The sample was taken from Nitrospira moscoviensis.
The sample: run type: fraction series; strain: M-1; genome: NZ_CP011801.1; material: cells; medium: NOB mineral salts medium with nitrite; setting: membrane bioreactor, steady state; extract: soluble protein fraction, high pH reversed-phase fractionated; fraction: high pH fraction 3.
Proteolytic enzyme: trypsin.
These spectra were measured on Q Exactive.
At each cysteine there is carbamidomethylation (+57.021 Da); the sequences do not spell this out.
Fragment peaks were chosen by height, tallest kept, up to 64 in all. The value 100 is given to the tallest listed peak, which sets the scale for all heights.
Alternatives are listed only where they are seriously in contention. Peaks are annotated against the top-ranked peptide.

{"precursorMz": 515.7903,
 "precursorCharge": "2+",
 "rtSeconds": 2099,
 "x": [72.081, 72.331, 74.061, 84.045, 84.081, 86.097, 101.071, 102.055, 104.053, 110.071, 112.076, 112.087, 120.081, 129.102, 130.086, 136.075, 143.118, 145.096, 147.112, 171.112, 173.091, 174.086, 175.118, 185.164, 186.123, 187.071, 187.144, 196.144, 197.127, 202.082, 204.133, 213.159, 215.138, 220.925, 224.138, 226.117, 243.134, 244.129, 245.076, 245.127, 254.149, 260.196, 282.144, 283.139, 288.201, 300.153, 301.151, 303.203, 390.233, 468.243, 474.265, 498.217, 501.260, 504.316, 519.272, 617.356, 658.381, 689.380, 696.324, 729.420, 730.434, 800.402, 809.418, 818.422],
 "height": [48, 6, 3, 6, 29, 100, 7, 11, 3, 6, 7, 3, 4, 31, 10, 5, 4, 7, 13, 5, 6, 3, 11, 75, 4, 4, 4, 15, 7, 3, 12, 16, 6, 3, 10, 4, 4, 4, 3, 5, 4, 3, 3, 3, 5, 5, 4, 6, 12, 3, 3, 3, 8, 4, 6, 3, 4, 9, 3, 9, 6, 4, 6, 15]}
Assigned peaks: 147.11 = y1, 204.13 = y2, 303.20 = y3, 390.23 = y4, 519.27 = y5, 689.38 = y7, 818.42 = y8, 213.16 = b2, 129.10 = y1-H2O, 130.09 = y1-NH3, 186.12 = y2-H2O, 501.26 = y5-H2O, 185.16 = a2, 143.12 = int(GI-CO), 171.11 = int(GI), 187.07 = int(EG), 215.14 = int(IE-CO), 226.12 = int(SVG-H2O), 243.13 = int(IE), 244.13 = int(SVG), 282.14 = int(IEG-H2O), 300.15 = int(IEG), 72.08 = imm V, 84.05 = imm E-H2O, 84.08 = imm K-NH3, 86.10 = imm L/I, 102.06 = imm E
Candidate peptides:
- VIEGIESVGK (99%)
Modified residues: none
Chemical formula: C45H79N11O16
Calculated monoisotopic mass: 1029.5706 Da
Explained intensity: 70%
Bonds covered: 7 of 9
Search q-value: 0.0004
Source protein: GTP 3',8-cyclase (moaA, A0A0K2GA69)
Position in protein: 151-160
Measured neutral mass: 1029.566 Da
Residues whose order the peaks leave open: V1-I2, G4-I5